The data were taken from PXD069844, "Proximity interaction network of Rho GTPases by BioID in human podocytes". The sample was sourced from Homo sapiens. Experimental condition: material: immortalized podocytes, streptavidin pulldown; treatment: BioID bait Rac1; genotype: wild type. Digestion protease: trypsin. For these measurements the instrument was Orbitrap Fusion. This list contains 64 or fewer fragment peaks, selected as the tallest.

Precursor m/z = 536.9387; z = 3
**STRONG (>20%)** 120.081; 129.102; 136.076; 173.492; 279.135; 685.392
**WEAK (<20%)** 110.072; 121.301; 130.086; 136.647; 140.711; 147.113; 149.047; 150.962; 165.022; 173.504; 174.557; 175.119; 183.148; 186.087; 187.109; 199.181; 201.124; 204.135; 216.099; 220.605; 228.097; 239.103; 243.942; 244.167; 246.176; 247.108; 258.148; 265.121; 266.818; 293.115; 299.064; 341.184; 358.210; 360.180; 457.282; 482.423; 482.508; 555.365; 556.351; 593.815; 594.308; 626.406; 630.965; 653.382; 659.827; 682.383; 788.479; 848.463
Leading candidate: GQSQFNVYEVVNPK (0.99)
Mods: none
Calculated mass: 1607.7944 Da
Error: -0.1 ppm
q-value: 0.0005
Organism: Homo sapiens
Precursor neutral mass: 1607.794 Da
Residues the ladder does not order: G1-Q2, S3-V7
Explained peaks: immonium Y = 136.076, y1-H2O = 129.102, y6 = 685.392, immonium F = 120.081, y5 = 556.351, y7 = 848.463, y1 = 147.113, y2 = 244.167, y3 = 358.210, y1-NH3 = 130.086, y3-NH3 = 341.184, b2 = 186.087, y4 = 457.282